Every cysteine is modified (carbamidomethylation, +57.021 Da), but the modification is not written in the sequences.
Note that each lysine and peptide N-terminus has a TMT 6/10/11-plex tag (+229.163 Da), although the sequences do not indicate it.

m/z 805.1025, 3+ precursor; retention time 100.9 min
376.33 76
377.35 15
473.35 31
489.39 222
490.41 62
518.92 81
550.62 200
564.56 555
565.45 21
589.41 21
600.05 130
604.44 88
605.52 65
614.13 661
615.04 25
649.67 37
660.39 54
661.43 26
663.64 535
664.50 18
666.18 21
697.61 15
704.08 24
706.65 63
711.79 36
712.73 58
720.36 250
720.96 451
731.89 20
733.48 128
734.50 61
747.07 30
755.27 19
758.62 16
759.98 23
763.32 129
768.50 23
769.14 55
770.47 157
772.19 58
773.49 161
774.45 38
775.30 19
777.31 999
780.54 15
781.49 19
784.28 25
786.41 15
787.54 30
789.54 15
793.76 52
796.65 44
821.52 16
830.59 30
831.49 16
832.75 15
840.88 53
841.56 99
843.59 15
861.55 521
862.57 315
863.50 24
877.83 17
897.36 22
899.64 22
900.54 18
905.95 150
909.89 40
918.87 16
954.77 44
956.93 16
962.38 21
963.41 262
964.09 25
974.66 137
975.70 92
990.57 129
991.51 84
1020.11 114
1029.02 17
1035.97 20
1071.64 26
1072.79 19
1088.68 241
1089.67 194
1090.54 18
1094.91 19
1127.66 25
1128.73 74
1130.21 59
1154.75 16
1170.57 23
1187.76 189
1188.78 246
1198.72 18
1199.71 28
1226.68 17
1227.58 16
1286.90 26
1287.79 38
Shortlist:
* NSASAIGCHVVNIGAEDLK | 0.99
Mods: only the fixed ones
Mass error: +0.8 ppm
Backbone bonds with an ion: 14 of 18
From protein: Plastin-2 (LCP1, P13796)
Organism: Homo sapiens
Observed mass: 2412.286 Da
Cleavage: one end was not made by the enzyme
Peak annotations:
- 376.33: y1
- 377.35: y1 isotope
- 489.39: y2
- 490.41: y2 isotope
- 564.56: b9++
- 589.41: b4
- 604.44: y3
- 614.13: b10++
- 660.39: b5
- 661.43: b5 isotope
- 663.64: b11++
- 720.36: b12++
- 733.48: y4
- 734.50: y4 isotope
- 773.49: b6
- 774.45: b6 isotope
- 777.31: b13++
- 787.54: y5-NH3
- 830.59: b7
- 831.49: b7 isotope
- 861.55: y6
- 862.57: y6 isotope
- 905.95: b16++
- 963.41: b17++
- 974.66: y7
- 975.70: y7 isotope
- 990.57: b8
- 991.51: b8 isotope
- 1071.64: y8-NH3
- 1072.79: y8-NH3 isotope
- 1088.68: y8
- 1089.67: y8 isotope
- 1127.66: b9
- 1187.76: y9
- 1226.68: b10
- 1227.58: b10 isotope
- 1286.90: y10

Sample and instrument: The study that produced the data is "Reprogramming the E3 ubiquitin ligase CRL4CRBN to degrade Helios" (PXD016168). The sample material stems from Homo sapiens. Conditions of this sample: run type: fraction series; strain: Jurkat; material: cells; health: T-cell acute lymphoblastic leukemia cell line; time: 4 hours; tmt channels: vehicle (DMSO) x3, ALV1 1 µM, ALV2 1 µM; fraction: 10. Protease for the digest: trypsin. Fragmentation by CID; spectra measured on Orbitrap Fusion Lumos. Fragment masses are of low resolution, good to about 0.5 m/z.